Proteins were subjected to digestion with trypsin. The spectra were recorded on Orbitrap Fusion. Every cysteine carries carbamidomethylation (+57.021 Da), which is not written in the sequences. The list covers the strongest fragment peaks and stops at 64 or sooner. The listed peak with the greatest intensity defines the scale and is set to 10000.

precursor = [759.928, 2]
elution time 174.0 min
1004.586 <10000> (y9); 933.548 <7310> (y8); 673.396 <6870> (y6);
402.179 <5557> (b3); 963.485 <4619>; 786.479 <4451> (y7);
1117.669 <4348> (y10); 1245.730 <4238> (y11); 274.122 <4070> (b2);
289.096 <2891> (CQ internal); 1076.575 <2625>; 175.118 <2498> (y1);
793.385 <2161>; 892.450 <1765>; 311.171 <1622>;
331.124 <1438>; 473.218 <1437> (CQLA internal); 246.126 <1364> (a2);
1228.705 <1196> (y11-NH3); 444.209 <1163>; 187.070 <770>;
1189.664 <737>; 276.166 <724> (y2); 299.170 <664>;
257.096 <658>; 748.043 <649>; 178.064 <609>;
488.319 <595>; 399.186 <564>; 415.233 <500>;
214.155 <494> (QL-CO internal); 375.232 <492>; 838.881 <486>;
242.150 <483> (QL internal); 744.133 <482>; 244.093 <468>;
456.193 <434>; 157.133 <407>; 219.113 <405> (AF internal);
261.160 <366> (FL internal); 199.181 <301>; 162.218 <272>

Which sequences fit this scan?
ICQLAFLGNIITR (confidence 99%)